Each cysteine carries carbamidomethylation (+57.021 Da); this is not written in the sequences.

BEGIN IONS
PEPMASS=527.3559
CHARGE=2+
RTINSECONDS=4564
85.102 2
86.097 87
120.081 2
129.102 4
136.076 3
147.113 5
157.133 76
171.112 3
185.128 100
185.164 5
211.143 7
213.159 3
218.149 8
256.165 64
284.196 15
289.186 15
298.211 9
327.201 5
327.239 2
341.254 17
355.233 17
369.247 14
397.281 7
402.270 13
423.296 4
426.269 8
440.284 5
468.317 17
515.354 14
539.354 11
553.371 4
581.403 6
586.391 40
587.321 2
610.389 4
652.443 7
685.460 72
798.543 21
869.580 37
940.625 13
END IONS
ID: LAAIVALLAAK
Posterior probability: 99%
Mods: none; Elemental formula: C50H92N12O12; Precursor mass error: +1.4 ppm; Backbone bonds with an ion: 10 of 10; From protein: DDHD domain-containing protein (SMACR_08800, A0A8S8ZF57); Location: 117-127; Species: Sordaria macrospora
Matched peaks: 86.097 -> imm L/I, 129.102 -> y1-H2O, 147.113 -> y1, 157.133 -> a2, 171.112 -> int. VA, 185.128 -> b2, 185.164 -> int. IV-CO, 213.159 -> int. IV, 218.149 -> y2, 256.165 -> b3, 284.196 -> int. AIV, 289.186 -> y3, 298.211 -> int. ALL, 341.254 -> a4, 355.233 -> int. AAIV, 369.247 -> b4, 397.281 -> int. IVAL, 402.270 -> y4, 468.317 -> b5, 515.354 -> y5, 539.354 -> b6, 586.391 -> y6, 652.443 -> b7, 685.460 -> y7, 798.543 -> y8, 869.580 -> y9, 940.625 -> y10

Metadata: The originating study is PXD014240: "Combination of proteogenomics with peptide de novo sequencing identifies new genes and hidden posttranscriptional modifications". Source organism: Sordaria macrospora. Experimental condition: strain: R19027 (wild type); genotype: wild type; genome: PRJNA391581; material: mycelium; time: 7 days; medium: BMM liquid medium; method: trypsin digestion, pH 8. Peptides were generated by digestion with trypsin.